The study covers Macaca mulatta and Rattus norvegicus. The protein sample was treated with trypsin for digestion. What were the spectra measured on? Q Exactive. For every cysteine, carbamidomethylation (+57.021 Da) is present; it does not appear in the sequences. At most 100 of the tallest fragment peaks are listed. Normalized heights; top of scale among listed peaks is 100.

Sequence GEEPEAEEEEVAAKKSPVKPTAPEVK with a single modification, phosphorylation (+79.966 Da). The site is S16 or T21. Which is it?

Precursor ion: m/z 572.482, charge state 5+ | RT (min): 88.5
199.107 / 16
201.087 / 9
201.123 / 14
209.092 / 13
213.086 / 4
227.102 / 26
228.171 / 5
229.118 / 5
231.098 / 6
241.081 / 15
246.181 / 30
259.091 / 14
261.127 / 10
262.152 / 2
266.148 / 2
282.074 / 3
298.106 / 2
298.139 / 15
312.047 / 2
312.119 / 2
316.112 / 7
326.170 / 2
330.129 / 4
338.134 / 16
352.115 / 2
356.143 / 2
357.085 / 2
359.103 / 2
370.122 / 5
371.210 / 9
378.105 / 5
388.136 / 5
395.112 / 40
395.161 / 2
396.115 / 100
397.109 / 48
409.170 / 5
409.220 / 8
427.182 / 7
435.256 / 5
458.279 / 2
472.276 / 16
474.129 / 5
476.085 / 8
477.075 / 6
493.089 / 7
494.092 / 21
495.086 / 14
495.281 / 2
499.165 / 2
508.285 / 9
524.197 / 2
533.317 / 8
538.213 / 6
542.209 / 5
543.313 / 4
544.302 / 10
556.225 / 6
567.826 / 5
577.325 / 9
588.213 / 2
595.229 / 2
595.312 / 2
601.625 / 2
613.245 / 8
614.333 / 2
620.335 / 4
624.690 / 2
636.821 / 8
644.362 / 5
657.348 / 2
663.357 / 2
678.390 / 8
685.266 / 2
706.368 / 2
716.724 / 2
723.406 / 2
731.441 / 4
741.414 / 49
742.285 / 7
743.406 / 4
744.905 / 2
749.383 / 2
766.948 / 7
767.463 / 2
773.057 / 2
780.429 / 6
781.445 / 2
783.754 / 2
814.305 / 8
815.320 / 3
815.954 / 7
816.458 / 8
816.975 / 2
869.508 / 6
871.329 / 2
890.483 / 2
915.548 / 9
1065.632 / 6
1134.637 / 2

The modification resides on S16; written in full, GEEPEAEEEEVAAKKS(+79.97)PVKPTAPEVK. The ion evidence from y7++ at 371.210, y10++ at 533.317 and y7+ at 741.414 matches a modified S16 and not a modification on T21.

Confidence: firm, 99%
Identified fragments: 246.18 = y2+; 472.28 = y4+; 543.31 = y5+; 644.36 = y6+; 741.41 = y7+; 371.21 = y7++; 869.51 = y8+; 435.26 = y8++; 1065.63 = y10+; 533.32 = y10++; 744.91 = y13++; 780.43 = y14++; 815.95 = y15++; 544.30 = y15+++; 577.33 = y16+++; 620.34 = y17+++; 663.36 = y18+++; 706.37 = y19+++; 749.38 = y20+++; 773.06 = y21+++; 316.11 = b3+; 542.21 = b5+; 613.25 = b6+; 742.29 = b7+; 871.33 = b8+; 228.17 = y2-H2O+; 723.41 = y7-H2O+; 1134.64 = y11-H3PO4+; 567.83 = y11-H3PO4++; 731.44 = y14-H3PO4++; 298.11 = b3-H2O+; 395.16 = b4-H2O+; 524.20 = b5-H2O+; 595.23 = b6-H2O+; 298.14 = int. PEA; 312.12 = int. EAE-H2O; 326.17 = int. PEV; 330.13 = int. EAE; 338.13 = int. EEP-H2O; 356.14 = int. EEP; 370.12 = int. EEE-H2O; 388.14 = int. EEE; 427.18 = int. EPEA; 556.23 = int. PEAEE; 595.31 = int. PTAPEV; 685.27 = int. PEAEEE; 816.46 = y15++ isotope